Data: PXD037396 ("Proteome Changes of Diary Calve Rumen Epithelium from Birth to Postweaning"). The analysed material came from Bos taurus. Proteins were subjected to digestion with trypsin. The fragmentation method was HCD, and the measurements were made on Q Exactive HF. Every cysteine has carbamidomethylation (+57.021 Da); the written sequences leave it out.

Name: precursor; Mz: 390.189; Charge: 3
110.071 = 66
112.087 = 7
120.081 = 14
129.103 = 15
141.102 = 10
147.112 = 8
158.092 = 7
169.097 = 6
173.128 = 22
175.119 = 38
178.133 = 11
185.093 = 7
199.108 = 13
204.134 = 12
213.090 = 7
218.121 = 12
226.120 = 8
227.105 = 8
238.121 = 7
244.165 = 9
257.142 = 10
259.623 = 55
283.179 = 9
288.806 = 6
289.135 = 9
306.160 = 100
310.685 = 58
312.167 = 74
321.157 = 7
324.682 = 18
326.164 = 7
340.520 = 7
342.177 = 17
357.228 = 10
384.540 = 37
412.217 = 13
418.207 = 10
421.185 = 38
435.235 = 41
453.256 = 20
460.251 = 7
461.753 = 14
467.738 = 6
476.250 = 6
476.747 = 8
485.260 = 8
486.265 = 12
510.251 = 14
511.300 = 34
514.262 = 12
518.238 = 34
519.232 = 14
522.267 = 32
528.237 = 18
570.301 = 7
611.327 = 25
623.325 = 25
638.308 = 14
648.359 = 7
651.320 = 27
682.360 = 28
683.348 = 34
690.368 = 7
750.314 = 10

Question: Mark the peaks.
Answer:
| m/z | ion |
|---|---|
| 110.071 | imm H |
| 112.087 | imm R-17 |
| 158.092 | y1-17 |
| 175.119 | y1 |
| 259.623 | y4(2+) |
| 289.135 | y2-17 |
| 306.160 | y2 |
| 326.164 | b5(2+) |
| 357.228 | a3 |
| 421.185 | y3 |
| 486.265 | a4 |
| 514.262 | b4 |
| 518.238 | y4 |
| 519.232 | y8-18(2+) |
| 528.237 | y8(2+) |
| 623.325 | a5 |
| 651.320 | b5 |

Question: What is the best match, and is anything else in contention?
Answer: IDREHPDMR
Est. probability: 99%
Close rivals: none close
Probable co-eluting peptide: SIRPGHSPYR, charge 3, m/z 390.54; its peaks: y3 435.235, b5 511.300, y4 522.267, b6 648.359